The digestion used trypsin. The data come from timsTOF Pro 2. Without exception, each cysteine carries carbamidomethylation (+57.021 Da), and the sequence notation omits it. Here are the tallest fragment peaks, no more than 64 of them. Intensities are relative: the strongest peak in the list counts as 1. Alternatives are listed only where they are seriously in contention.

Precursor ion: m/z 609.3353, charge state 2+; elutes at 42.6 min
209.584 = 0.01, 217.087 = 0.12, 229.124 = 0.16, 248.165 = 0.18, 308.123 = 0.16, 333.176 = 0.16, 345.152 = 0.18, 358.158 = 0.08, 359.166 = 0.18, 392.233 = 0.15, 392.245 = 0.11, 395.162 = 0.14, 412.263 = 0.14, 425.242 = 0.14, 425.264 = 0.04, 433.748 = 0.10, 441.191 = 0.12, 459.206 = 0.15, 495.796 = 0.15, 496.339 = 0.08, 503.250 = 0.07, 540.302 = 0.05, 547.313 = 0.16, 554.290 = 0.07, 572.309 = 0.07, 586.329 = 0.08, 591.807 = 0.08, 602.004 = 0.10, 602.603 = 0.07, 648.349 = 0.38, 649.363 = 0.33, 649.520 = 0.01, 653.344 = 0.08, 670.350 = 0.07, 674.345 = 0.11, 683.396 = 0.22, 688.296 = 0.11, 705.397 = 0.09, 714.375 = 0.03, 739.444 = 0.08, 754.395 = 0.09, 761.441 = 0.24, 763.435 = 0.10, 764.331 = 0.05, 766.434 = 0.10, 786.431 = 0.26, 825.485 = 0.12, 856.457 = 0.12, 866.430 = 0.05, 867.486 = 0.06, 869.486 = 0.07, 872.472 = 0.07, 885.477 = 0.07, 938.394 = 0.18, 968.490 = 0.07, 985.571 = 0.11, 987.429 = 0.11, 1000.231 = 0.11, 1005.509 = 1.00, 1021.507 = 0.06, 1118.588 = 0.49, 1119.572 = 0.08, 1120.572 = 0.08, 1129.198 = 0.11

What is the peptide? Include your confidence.
VLDELTLTKAD
Match confidence: 0.99
Next best: none in contention

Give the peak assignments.
333.176 = y3 | 358.158 = int. LDE | 459.206 = int. DELT | 503.250 = y9^2+ | 547.313 = y5 | 648.349 = y6 | 653.344 = b6-18 | 761.441 = y7 | 766.434 = b7-18 | 867.486 = b8-18 | 872.472 = y8-18 | 885.477 = b8 | 1005.509 = y9 | 1118.588 = y10

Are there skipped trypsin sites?
1, after K9.

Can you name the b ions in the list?
b8.